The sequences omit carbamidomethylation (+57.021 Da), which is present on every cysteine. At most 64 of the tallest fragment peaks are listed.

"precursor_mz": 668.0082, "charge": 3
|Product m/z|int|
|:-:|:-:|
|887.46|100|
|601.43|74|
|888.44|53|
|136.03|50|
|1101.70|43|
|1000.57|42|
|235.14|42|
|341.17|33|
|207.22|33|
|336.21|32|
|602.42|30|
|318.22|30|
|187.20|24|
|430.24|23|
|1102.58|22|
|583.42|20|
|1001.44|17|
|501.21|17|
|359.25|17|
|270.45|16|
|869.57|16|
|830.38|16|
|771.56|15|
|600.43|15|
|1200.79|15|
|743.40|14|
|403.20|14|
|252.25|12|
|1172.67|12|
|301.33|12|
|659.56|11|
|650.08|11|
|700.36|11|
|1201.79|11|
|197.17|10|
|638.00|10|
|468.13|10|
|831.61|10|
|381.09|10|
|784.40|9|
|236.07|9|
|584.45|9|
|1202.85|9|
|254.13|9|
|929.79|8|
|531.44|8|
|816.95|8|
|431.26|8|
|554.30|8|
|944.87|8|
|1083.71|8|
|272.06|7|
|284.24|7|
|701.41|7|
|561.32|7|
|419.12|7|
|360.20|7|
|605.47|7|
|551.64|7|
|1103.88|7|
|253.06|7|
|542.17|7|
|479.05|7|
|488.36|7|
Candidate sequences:
#1 (ac)-ASSAATSLAPSSSAAVPATANK | confident
Mods: acetylation on the N-terminus
Calculated monoisotopic mass: 2001.0015 Da
Intensity explained: 26%
Cleavages seen: 8 of 21
Source protein: MC family transporter, putative (TGME49_208790, A0A125YYK4)
Residues whose order the peaks leave open: S2-A4, S7-A9, P10-A14, P17-K22
Explained peaks: 301.33 is y(6)++; 341.17 is b(4)-H2O; 359.25 is b(4); 430.24 is b(5); 431.26 is b(5) iso1; 531.44 is b(6); 583.42 is y(6)-H2O; 584.45 is y(6)-H2O iso1; 601.43 is y(6); 602.42 is y(6) iso1; 700.36 is y(7); 771.56 is y(8); 784.40 is b(9)-H2O; 944.87 is y(21)++; 1200.79 is y(13); 1201.79 is y(13) iso1

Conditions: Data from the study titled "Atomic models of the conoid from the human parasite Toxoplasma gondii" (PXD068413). Biological source: Toxoplasma gondii. Digestion enzyme: trypsin. Instrument = Orbitrap Eclipse. Fragment m/z values are accurate only to about 0.5.